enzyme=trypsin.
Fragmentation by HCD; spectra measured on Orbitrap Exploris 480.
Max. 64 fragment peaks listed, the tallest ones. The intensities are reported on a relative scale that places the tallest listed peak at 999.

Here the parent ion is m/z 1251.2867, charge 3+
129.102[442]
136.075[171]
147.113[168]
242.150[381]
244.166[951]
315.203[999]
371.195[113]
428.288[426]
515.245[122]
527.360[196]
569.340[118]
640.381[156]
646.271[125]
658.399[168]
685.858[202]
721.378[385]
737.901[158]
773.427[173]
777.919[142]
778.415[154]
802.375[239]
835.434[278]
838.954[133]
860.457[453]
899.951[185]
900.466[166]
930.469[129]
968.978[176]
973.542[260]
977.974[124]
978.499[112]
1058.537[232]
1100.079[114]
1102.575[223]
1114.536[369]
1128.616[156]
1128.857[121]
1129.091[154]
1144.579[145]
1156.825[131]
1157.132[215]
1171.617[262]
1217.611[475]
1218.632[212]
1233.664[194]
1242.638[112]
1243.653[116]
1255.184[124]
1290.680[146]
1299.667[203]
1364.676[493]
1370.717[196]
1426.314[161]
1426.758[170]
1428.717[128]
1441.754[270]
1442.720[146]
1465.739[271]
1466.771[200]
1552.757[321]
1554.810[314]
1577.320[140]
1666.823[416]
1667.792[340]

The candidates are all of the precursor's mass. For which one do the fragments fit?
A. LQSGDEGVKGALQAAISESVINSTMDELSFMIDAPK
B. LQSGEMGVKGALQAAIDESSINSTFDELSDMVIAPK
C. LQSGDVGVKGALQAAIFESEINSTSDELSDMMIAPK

LQSGEMGVKGALQAAIDESSINSTFDELSDMVIAPK, listed as B.

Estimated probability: 99%
Annotation: 147.113 -> y1 | 244.166 -> y2 | 315.203 -> y3 | 428.288 -> y4 | 527.360 -> y5 | 658.399 -> y6 | 773.427 -> y7 | 860.457 -> y8 | 973.542 -> y9 | 1102.575 -> y10 | 1217.611 -> y11 | 1364.676 -> y12 | 1465.739 -> y13 | 1552.757 -> y14 | 1666.823 -> y15 | 242.150 -> b2 | 515.245 -> b5 | 802.375 -> b8 | 930.469 -> b9 | 1058.537 -> b11 | 1171.617 -> b12 | 1299.667 -> b13 | 1370.717 -> b14 | 685.858 -> b14++ | 1441.754 -> b15 | 721.378 -> b15++ | 1554.810 -> b16 | 777.919 -> b16++ | 835.434 -> b17++ | 899.951 -> b18++ | 129.102 -> y1-H2O | 968.978 -> y18-NH3++ | 977.974 -> b20-H2O++ | 371.195 -> internal AAID | 778.415 -> b16++ iso1